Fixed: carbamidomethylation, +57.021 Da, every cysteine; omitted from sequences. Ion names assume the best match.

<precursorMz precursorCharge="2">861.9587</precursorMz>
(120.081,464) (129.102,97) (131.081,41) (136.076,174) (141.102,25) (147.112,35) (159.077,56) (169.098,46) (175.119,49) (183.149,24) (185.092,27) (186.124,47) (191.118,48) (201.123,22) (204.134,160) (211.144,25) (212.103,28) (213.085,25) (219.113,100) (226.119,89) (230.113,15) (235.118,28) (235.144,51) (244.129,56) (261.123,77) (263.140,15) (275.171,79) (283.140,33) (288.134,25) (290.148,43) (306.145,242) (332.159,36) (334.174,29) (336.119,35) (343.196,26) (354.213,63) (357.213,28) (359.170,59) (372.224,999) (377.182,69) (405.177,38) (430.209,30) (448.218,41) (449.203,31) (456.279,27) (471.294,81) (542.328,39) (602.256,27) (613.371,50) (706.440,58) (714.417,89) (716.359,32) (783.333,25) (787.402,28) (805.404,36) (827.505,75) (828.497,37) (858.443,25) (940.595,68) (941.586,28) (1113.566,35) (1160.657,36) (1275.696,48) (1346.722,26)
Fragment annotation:
m/z 147.112: y1
m/z 204.134: y2
m/z 275.171: y3
m/z 372.224: y4
m/z 471.294: y5
m/z 542.328: y6
m/z 613.371: y7
m/z 714.417: y8
m/z 827.505: y9
m/z 940.595: y10
m/z 1160.657: y12
m/z 1275.696: y13
m/z 1346.722: y14
m/z 159.077: b2
m/z 306.145: b3
m/z 377.182: b4
m/z 448.218: b5
m/z 783.333: b8
m/z 129.102: y1-H2O
m/z 186.124: y2-H2O
m/z 354.213: y4-H2O
m/z 288.134: b3-H2O
m/z 359.170: b4-H2O
m/z 430.209: b5-H2O
m/z 602.256: b7-H2O
m/z 131.081: a2
m/z 141.102: int PA-CO
m/z 169.098: int PA
m/z 191.118: int AF-CO
m/z 219.113: int AF
m/z 226.119: int PAG
m/z 244.129: int TAA
m/z 290.148: int AFA
m/z 334.174: int GYL
m/z 336.119: int DGY
m/z 343.196: int TAAV
m/z 357.213: int LTAA
m/z 405.177: int FAAD
m/z 449.203: int DGYL
m/z 120.081: F immonium
m/z 136.076: Y immonium
Candidate: SAFAADGYLLTAAVPAGK
Conf.: confident, 99%
Chemical formula: C79H123N19O24
Calculated mass: 1721.8988 Da
Bond coverage: 15 of 17
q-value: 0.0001
Protein match: Chitinase (DPMN_170692, A0A9D4DZV5)
Taxon: Dreissena polymorpha
Neutral mass: 1721.903 Da
Order not fixed by the main ion series: S1-A2, G7-Y8

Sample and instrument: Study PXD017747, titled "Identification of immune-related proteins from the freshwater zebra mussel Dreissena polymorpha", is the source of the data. The origin of the sample is Dreissena polymorpha. The digestion used trypsin. The mass spectrometer used for acquisition was Q Exactive HF.